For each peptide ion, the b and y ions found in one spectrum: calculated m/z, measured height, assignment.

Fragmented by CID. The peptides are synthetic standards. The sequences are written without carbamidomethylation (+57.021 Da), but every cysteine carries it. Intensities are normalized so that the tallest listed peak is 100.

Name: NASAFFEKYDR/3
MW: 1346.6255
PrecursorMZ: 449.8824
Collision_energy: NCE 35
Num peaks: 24
175.119 2 y1
186.087 13 b2
227.108 1 y3++
273.119 1 b3
290.146 1 y2
291.156 1 y4++
344.156 1 b4
355.677 2 y5++
429.211 14 y6++
453.209 1 y3
491.225 1 b5
502.745 8 y7++
529.751 1 b9++
538.264 18 y8++
581.780 100 y9++
587.264 1 b10++
617.299 19 y10++
638.293 1 b6
710.347 1 y5
767.336 1 b7
857.415 1 y6
895.431 1 b8
1004.484 1 y7
1075.521 1 y8

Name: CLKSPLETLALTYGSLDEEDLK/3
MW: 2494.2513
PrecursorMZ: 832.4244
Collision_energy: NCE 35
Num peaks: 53
245.128 3 b4++
260.197 5 y2
274.122 1 b2
317.158 1 y5++
350.197 1 b6++
375.224 13 y3
402.217 5 b3
431.214 4 y7++
465.242 6 b8++
489.249 4 b4
503.240 5 y9++
504.266 83 y4
521.784 12 b9++
557.302 32 b10++
586.302 11 b5
613.844 24 b11++
633.309 62 y5
635.296 19 y11++
664.368 34 b12++
699.386 9 b6
727.357 23 y13++
748.336 100 y6
774.411 54 b14++
783.898 17 y14++
817.927 43 b15++
834.422 1 y15++
861.420 31 y7
874.469 44 b16++
929.476 8 b8
931.982 22 b17++
948.452 43 y8
955.486 11 y17++
996.503 30 b18++
1004.012 10 y18++
1005.474 86 y9
1042.560 15 b9
1047.528 10 y19++
1061.025 33 b19++
1111.576 11 y20++
1113.597 27 b10
1118.538 43 b20++
1168.537 31 y10
1175.080 47 b21++
1226.681 10 b11
1269.584 14 y11
1327.729 6 b12
1382.669 7 y12
1453.706 3 y13
1490.792 2 b13
1547.814 1 b14
1566.790 1 y14
1634.846 1 b15
1667.837 1 y15

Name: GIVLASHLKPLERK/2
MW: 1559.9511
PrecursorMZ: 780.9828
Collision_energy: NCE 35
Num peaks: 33
270.181 8 b3
303.214 6 y2
383.265 4 b4
396.242 1 b8++
432.257 2 y3
442.290 1 y7++
454.302 6 b5
460.290 1 b9++
510.819 3 y8++
541.334 3 b6
545.341 2 y4
554.335 10 y9++
565.358 2 b11++
589.854 8 y10++
642.393 100 y5
646.396 14 y11++
678.393 25 b7
695.930 20 y12++
707.930 37 b13++
752.472 10 y13++
770.488 49 y6
791.477 46 b8
883.572 32 y7
919.572 37 b9
1016.625 1 b10
1020.631 25 y8
1107.663 32 y9
1129.709 4 b11
1178.700 17 y10
1258.752 15 b12
1291.784 6 y11
1390.853 1 y12
1414.853 1 b13

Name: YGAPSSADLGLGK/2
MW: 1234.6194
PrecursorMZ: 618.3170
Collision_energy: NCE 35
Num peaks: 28
204.134 2 y2
221.092 15 b2
292.129 15 b3
301.679 1 y6++
317.218 1 y3
374.240 4 y4
380.714 1 y8++
389.182 1 b4
424.230 1 y9++
472.756 100 y10++
476.214 1 b5
487.324 7 y5
508.275 26 y11++
536.785 1 y12++
563.246 1 b6
602.351 4 y6
634.283 1 b7
673.388 4 y7
749.310 3 b8
760.420 7 y8
847.452 8 y9
862.394 2 b9
919.416 1 b10
944.505 66 y10
1015.542 3 y11
1032.500 3 b11
1072.563 3 y12
1089.521 1 b12

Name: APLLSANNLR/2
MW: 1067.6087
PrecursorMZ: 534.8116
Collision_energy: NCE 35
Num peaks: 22
169.097 5 b2
175.119 2 y1
282.181 19 b3
288.203 1 y2
294.167 1 y5++
337.683 1 y6++
394.225 3 y7++
395.265 27 b4
402.246 4 y3
450.767 7 y8++
482.297 16 b5
499.293 47 y9++
516.289 21 y4
553.334 4 b6
587.326 48 y5
667.377 1 b7
674.358 100 y6
781.420 1 b8
787.442 40 y7
894.504 3 b9
900.526 18 y8
997.579 1 y9

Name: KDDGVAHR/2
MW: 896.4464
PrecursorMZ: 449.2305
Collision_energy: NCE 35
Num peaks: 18
175.119 28 y1
244.129 14 b2
258.127 6 b5++
270.156 4 y5++
293.645 3 b6++
312.178 9 y2
327.670 7 y6++
359.156 36 b3
362.175 4 b7++
383.215 38 y3
385.183 20 y7++
482.283 7 y4
515.246 11 b5
539.305 64 y5
586.283 7 b6
654.332 60 y6
723.342 35 b7
769.359 100 y7

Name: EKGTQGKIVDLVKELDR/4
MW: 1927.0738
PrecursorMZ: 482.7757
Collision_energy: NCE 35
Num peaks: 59
129.576 1 b2++
158.087 1 b3++
175.119 10 y1
202.119 1 y3++
220.794 1 y5+++
258.145 1 b2
266.640 1 y4++
281.496 1 b8+++
290.146 2 y2
291.512 1 y7+++
301.151 1 b6++
314.519 1 b9+++
315.166 1 b3
330.687 19 y5++
362.877 1 y9+++
365.198 1 b7++
380.222 4 y6++
400.571 3 y10+++
403.230 9 y3
416.214 1 b4
421.740 1 b8++
423.578 1 b12+++
443.270 2 y11+++
466.277 1 b13+++
471.274 1 b9++
494.277 7 y8++
504.963 2 y13+++
509.291 3 b14+++
528.788 5 b10++
532.273 29 y4
538.646 5 y14+++
543.811 14 y9++
544.273 14 b5
546.986 1 b15+++
557.653 100 y15+++
585.328 6 b16+++
585.330 6 b11++
600.351 15 y16+++
600.353 15 y10++
601.294 13 b6
634.864 2 b12++
660.367 18 y5
664.401 2 y11++
692.912 4 y12++
729.389 1 b7
756.941 1 y13++
759.436 1 y6
763.433 1 b14++
807.465 1 y14++
819.975 1 b15++
842.473 1 b8
872.520 1 y7
877.488 1 b16++
900.023 1 y16++
941.541 1 b9
987.547 1 y8
1086.615 1 y9
1199.699 1 y10
1268.721 1 b12

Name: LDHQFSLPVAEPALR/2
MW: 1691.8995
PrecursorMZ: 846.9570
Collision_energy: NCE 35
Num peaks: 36
288.203 1 y2
359.240 1 y3
366.177 9 b3
378.224 1 y7++
421.214 1 b7++
426.751 2 y8++
456.293 62 y4
483.293 1 y9++
494.236 22 b4
519.274 3 b9++
585.336 20 y5
600.343 1 y11++
619.314 12 b11++
641.304 33 b5
656.373 22 y6
664.372 3 y12++
703.359 5 b13++
728.336 24 b6
732.902 78 y13++
755.441 6 y7
759.901 2 b14++
790.415 14 y14++
841.420 5 b7
852.494 100 y8
938.473 2 b8
965.578 38 y9
1037.542 17 b9
1052.610 72 y10
1108.579 11 b10
1199.678 63 y11
1237.621 36 b11
1327.737 16 y12
1334.674 1 b12
1405.711 3 b13
1464.796 1 y13
1518.795 8 b14

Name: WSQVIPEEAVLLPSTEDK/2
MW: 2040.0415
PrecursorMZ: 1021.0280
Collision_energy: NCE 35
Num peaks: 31
391.182 1 y3
402.177 3 b3
492.230 1 y4
501.246 8 b4
501.279 8 y9++
579.262 2 y5
614.330 23 b5
676.315 44 y6
711.382 1 b6
714.367 1 y13++
789.399 18 y7
820.443 1 y15++
840.425 2 b7
884.472 3 y16++
902.483 11 y8
969.468 2 b8
1001.551 5 y9
1040.505 2 b9
1072.589 4 y10
1139.573 5 b10
1201.631 2 y11
1252.657 10 b11
1330.674 1 y12
1365.741 20 b12
1427.726 100 y13
1462.794 1 b13
1540.810 9 y14
1549.826 1 b14
1639.879 2 y15
1779.916 1 b16
1894.943 1 b17

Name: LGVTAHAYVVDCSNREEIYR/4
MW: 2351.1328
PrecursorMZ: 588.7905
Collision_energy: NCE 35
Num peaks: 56
171.113 2 b2
175.119 3 y1
226.137 2 y3++
270.181 3 b3
289.156 1 y6+++
290.166 3 b6++
325.685 4 b7++
327.170 2 y7+++
338.182 1 y2
355.179 2 y5++
356.181 2 y8+++
371.229 3 b4
407.216 4 b8++
409.524 7 y9+++
433.230 2 y6++
442.266 15 b5
447.867 6 y10+++
451.266 5 y3
456.751 10 b9++
480.889 19 y11+++
490.251 5 y7++
506.285 6 b10++
533.767 9 y8++
548.603 6 b15+++
563.798 12 b11++
568.267 10 y13+++
579.325 100 b6
580.309 43 y4
591.618 1 b16+++
613.783 28 y9++
634.632 9 b17+++
637.632 19 y15+++
650.362 9 b7
661.311 22 y16+++
671.296 27 y10++
672.327 28 b18+++
687.330 4 b13++
709.352 7 y5
720.830 61 y11++
744.351 4 b14++
770.365 17 y12++
813.425 9 b8
822.402 2 b15++
851.896 18 y13++
865.453 2 y6
887.415 12 y14++
912.494 13 b9
951.444 2 b17++
991.463 1 y16++
1007.986 2 b18++
1011.562 2 b10
1041.987 1 y17++
1066.528 1 y8
1089.518 1 b19++
1126.589 1 b11
1286.620 1 b12